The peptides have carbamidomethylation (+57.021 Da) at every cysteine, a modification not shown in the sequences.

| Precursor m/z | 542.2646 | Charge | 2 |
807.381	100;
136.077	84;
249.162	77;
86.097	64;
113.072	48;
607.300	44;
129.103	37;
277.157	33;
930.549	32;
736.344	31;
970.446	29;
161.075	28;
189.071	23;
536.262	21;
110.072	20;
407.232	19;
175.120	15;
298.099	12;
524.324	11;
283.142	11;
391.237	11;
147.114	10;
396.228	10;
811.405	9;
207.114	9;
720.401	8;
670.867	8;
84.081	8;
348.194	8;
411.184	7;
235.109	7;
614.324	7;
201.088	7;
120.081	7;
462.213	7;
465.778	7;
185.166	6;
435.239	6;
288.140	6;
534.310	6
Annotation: {"y_7": 807.381, "Y immonium": 136.077, "a_2": 249.162, "L/I immonium": 86.097, "y_5": 607.300, "b_2": 277.157, "y_6": 736.344, "y_8": 970.446, "y_4": 536.262, "y_1": 175.120, "internal YA-CO": 207.114, "b_3": 348.194, "internal YA": 235.109, "internal AE": 201.088, "y_3-NH3": 462.213}
Best match: LYAEAGW[Trp->Kynurenin]NR
Confidence: low
Next best: IYAEAGW[Trp->Kynurenin]NR [low]
The sequence fits with Ile and with Leu.
Precursor neutral mass: 1082.515 Da

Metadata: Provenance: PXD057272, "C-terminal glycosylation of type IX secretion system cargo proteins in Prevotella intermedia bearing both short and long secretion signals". The sample was taken from Prevotella intermedia ATCC 25611 = DSM 20706. Cleavage enzyme: trypsin. Recorded on Orbitrap Fusion Lumos.